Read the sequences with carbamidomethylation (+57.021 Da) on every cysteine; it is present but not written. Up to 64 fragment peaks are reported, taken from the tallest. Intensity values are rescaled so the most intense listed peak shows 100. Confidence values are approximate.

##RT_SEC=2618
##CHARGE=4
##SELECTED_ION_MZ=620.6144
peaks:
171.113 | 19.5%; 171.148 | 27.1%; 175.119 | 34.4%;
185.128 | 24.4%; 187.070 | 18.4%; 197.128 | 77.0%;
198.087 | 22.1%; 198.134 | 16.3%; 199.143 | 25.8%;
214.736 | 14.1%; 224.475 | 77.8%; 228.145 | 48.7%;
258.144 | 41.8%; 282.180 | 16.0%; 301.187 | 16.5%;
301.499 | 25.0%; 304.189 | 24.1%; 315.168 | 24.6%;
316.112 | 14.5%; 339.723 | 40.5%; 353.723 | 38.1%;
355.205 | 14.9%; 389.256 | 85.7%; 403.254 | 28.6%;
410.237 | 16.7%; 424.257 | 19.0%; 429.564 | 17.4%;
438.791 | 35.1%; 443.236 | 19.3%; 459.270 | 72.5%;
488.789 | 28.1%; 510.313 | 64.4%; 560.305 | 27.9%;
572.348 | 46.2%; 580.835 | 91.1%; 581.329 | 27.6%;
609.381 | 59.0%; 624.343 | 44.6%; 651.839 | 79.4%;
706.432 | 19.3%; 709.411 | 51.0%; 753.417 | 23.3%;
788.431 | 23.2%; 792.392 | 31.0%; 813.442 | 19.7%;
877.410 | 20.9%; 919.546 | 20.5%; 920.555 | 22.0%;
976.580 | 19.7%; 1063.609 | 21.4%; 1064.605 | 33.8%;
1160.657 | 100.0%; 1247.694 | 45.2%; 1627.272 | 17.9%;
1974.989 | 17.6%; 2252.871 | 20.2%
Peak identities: 171.113 internal VA | 171.148 internal VV-CO | 175.119 y1 | 197.128 internal PV | 199.143 internal VV | 228.145 b2 | 258.144 internal VAS | 304.189 b6^2 | 315.168 internal VASG | 353.723 b7^2 | 355.205 y6^2 | 403.254 b8^2 | 459.270 y4 | 488.789 y9^2 | 510.313 b5 | 572.348 y5 | 580.835 y11^2 | 624.343 y12^2 | 706.432 b7 | 709.411 y6 | 788.431 y16^2 | 919.546 y8 | 920.555 y8 isotope | 976.580 y9 | 1063.609 y10 | 1160.657 y11 | 1247.694 y12
Sequence: RAPGKPVVVASGLSPSGPIHLGNLR, high
Precursor mass error: +4.1 ppm
Share of listed intensity explained: 56%
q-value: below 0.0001
Neutral mass: 2478.428 Da
Order not shown by the fragments: R1-A2, P3-K5, A10-L13, P18-I19, G22-L24

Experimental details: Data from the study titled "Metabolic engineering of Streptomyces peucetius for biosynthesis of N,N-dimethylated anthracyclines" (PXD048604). The biological material was derived from Streptomyces peucetius subsp. caesius. The protease here was trypsin. Fragmentation was carried out by HCD, with Q Exactive HF as the instrument.